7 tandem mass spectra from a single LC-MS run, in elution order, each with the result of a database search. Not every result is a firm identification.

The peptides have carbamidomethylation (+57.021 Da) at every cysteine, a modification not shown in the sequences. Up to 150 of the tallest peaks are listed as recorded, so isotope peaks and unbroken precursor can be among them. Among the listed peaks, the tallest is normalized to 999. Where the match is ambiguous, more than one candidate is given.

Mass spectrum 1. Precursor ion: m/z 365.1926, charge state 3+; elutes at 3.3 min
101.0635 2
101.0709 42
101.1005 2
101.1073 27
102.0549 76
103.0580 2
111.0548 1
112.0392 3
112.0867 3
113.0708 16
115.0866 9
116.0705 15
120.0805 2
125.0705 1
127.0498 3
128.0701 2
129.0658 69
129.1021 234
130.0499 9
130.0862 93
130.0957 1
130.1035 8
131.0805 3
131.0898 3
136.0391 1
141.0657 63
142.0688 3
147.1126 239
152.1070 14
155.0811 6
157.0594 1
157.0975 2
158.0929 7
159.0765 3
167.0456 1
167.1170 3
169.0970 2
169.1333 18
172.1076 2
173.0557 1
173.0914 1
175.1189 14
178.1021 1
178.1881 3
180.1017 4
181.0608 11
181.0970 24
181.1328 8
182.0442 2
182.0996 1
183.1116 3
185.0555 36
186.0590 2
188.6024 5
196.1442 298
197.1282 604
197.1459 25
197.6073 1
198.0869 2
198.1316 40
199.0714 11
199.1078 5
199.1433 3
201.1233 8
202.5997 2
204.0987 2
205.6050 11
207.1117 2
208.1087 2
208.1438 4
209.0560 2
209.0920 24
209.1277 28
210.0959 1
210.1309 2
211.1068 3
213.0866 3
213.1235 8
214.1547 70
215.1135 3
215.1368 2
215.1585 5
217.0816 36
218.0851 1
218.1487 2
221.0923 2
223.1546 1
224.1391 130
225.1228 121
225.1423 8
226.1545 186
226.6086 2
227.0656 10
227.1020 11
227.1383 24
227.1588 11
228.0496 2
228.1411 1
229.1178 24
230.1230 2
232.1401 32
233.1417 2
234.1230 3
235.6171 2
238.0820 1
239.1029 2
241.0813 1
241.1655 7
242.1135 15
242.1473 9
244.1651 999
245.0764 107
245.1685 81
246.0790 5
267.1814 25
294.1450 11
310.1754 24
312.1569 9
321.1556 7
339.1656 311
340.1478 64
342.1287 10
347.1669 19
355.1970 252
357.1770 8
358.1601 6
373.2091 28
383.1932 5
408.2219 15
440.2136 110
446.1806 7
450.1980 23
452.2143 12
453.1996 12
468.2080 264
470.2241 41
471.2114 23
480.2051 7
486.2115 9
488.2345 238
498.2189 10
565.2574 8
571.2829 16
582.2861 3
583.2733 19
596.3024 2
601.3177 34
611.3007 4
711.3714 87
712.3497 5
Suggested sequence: no peptide assigned
Neutral mass: 1092.556 Da

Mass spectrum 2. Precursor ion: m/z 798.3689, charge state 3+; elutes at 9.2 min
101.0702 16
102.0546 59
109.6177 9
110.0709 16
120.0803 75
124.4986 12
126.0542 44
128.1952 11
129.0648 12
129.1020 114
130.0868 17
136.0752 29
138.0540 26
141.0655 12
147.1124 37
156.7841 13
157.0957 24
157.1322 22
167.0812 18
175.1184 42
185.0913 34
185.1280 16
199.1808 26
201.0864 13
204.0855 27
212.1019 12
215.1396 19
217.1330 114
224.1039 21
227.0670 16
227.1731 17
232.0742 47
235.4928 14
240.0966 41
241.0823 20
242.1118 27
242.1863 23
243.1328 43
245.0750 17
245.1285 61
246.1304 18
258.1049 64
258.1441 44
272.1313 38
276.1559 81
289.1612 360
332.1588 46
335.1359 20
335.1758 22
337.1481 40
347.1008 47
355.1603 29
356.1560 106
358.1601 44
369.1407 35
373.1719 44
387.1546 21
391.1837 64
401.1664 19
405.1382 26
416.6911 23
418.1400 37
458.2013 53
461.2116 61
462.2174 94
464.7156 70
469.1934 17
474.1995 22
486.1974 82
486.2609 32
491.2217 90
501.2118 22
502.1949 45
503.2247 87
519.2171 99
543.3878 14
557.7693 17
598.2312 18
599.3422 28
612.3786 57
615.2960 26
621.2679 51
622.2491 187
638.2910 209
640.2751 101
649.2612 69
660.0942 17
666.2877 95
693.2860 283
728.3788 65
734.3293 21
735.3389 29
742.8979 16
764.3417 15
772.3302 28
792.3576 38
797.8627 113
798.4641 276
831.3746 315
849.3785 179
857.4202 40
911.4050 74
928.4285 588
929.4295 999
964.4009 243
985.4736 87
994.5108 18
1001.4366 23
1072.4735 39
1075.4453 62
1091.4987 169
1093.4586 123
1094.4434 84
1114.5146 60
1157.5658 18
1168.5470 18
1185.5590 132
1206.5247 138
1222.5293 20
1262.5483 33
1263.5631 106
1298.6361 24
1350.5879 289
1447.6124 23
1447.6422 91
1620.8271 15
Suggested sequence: none found
Neutral mass: 2392.085 Da

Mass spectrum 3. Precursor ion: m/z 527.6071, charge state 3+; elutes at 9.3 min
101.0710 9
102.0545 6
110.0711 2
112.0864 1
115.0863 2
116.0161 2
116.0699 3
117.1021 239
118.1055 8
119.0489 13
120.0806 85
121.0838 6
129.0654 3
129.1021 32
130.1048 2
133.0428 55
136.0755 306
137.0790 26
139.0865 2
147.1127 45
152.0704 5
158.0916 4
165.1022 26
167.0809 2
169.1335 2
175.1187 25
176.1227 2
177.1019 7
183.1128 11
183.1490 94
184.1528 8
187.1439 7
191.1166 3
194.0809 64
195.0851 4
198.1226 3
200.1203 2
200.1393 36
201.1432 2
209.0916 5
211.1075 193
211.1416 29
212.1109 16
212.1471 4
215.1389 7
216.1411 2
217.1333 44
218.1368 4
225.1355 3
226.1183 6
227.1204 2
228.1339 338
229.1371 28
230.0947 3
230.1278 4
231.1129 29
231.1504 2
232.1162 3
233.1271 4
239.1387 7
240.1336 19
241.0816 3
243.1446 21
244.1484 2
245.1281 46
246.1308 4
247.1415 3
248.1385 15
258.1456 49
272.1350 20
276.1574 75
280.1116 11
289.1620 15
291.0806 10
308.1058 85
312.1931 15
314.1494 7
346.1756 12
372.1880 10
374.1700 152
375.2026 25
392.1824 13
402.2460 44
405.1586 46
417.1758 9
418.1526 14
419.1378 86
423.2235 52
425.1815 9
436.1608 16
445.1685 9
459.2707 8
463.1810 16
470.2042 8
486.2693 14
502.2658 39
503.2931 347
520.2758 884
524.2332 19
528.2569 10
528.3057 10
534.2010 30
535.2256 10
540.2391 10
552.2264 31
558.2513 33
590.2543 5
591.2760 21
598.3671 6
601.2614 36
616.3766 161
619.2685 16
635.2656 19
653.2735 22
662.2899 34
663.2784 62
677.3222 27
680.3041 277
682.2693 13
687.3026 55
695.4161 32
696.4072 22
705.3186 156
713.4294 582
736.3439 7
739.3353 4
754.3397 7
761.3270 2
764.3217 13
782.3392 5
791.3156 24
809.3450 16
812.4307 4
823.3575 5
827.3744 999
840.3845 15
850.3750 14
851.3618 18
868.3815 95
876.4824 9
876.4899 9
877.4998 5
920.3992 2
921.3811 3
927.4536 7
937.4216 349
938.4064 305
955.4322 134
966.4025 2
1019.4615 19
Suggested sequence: unknown
Neutral mass: 1579.799 Da

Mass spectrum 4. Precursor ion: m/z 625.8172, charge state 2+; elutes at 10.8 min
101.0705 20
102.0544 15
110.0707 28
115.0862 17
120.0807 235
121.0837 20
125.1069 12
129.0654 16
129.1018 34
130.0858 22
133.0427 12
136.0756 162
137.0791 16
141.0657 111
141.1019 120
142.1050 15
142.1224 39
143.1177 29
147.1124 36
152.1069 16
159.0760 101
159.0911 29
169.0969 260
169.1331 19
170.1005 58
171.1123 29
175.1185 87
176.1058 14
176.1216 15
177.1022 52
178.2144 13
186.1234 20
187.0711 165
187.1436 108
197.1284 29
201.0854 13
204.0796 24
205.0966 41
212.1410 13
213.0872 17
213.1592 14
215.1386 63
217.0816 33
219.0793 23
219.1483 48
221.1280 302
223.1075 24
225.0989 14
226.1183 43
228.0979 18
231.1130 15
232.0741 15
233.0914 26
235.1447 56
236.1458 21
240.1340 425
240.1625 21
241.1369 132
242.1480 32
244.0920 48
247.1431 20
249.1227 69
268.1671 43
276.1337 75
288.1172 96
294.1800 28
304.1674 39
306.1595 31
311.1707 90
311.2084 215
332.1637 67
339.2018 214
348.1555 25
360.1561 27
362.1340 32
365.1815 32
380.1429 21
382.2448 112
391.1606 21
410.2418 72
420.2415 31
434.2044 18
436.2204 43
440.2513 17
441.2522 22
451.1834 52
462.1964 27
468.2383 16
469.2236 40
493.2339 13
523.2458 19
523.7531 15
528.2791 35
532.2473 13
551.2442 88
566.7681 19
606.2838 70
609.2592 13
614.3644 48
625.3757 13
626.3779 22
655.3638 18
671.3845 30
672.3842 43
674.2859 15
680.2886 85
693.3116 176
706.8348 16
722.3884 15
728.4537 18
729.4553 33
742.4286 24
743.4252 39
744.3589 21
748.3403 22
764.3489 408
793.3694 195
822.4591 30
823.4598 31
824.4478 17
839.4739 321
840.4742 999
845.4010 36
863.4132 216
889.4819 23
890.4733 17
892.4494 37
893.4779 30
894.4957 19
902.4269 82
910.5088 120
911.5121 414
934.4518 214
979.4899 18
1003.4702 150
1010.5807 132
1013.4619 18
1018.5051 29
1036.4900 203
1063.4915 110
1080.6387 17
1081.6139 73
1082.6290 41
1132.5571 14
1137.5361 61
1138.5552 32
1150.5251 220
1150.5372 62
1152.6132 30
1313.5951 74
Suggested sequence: unknown
Neutral mass: 1249.620 Da

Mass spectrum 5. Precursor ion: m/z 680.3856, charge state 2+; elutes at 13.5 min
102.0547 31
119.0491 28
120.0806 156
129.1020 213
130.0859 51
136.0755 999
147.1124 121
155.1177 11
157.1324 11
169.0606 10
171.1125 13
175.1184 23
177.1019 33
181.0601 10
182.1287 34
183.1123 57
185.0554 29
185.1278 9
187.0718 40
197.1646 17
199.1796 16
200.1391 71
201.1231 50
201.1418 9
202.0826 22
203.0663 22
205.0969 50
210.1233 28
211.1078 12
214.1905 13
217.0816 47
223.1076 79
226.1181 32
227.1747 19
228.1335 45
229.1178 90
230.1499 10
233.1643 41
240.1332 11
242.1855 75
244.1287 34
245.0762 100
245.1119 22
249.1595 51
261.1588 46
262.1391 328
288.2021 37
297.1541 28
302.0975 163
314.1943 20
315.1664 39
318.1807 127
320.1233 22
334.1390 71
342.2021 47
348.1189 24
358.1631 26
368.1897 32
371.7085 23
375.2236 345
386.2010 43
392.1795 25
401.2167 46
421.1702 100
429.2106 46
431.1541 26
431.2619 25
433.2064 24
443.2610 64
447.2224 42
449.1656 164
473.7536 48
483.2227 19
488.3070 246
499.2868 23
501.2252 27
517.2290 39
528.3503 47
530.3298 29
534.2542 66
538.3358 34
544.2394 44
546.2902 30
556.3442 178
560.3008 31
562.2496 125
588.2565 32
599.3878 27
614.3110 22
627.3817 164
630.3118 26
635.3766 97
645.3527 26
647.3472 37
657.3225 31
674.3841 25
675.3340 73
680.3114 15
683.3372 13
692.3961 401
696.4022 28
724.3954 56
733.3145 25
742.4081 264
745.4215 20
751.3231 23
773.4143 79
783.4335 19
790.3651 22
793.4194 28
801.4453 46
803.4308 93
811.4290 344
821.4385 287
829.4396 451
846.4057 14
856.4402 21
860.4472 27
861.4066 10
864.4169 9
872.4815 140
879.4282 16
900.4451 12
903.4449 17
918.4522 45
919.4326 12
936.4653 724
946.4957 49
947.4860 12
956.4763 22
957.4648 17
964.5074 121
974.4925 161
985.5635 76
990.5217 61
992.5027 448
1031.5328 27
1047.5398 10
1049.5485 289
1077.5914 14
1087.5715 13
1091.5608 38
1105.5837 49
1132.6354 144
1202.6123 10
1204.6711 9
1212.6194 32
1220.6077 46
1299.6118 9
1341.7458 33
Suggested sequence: QVFIVQDLEIR [more likely than not]
Neutral mass: 1358.757 Da
Annotated peaks: 175.1184 -> y1 | 288.2021 -> y2 | 530.3298 -> y4 | 645.3527 -> y5 | 773.4143 -> y6 | 872.4815 -> y7 | 985.5635 -> y8 | 1132.6354 -> y9 | 228.1335 -> b2 | 210.1233 -> b2-18 | 211.1078 -> b2-17 | 200.1391 -> a2 | 102.0547 -> imm. E | 120.0806 -> imm. F | 201.1418 -> a2 M+1

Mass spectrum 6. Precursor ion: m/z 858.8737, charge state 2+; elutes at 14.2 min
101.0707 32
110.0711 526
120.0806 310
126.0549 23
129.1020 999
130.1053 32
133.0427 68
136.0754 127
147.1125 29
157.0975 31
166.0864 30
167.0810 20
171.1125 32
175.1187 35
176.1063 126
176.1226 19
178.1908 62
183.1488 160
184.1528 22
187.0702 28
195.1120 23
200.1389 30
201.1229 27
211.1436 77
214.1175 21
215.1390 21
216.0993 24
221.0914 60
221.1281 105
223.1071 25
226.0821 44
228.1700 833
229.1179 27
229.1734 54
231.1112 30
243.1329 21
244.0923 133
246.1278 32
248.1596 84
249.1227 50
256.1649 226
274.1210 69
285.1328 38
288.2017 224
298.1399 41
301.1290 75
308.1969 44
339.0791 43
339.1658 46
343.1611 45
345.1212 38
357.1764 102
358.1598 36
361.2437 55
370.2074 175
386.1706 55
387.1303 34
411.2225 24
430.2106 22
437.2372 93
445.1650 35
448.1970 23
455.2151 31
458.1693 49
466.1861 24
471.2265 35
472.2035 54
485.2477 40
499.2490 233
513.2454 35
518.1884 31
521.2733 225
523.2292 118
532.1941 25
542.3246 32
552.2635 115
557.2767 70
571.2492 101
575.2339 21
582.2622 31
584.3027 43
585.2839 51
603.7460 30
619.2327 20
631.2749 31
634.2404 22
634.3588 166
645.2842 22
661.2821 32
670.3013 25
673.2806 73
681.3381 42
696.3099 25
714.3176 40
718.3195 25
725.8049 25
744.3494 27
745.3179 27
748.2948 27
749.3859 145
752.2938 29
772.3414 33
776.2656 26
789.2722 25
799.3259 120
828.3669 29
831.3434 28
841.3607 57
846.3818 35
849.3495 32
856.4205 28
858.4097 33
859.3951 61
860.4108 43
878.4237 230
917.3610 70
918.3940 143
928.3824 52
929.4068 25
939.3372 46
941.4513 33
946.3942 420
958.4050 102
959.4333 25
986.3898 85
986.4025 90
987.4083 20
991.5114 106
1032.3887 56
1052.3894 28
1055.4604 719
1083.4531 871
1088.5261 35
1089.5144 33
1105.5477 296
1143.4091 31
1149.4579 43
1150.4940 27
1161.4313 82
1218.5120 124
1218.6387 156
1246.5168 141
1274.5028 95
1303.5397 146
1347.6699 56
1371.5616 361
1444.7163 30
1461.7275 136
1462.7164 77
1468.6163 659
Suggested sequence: no confident match
Neutral mass: 1715.733 Da

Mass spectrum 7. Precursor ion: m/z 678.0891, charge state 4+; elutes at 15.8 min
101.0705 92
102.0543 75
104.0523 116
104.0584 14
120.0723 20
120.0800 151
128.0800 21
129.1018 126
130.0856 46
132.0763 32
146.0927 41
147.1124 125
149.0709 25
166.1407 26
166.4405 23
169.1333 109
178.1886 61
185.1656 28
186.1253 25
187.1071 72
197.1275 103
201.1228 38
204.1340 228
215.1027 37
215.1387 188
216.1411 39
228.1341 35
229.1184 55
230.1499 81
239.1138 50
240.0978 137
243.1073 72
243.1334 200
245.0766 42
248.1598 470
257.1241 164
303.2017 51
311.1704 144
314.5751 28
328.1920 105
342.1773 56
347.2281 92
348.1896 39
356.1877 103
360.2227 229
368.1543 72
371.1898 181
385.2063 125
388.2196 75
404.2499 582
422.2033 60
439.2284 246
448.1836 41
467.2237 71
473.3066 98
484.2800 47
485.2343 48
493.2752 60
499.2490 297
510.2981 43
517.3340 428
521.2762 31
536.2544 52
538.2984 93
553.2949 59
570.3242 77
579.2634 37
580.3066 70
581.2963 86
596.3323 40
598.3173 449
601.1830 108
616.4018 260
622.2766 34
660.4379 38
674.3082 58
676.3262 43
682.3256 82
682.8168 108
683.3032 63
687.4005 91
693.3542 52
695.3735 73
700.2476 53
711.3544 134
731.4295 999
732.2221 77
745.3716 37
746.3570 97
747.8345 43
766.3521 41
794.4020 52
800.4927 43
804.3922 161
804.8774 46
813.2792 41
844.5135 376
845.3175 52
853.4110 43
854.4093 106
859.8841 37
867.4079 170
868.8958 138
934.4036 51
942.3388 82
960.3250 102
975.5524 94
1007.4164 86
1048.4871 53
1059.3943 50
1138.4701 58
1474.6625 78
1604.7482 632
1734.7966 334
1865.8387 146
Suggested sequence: unknown
Neutral mass: 2708.327 Da

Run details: Digestion of the proteins employed trypsin. The instrument used was Orbitrap Fusion Lumos.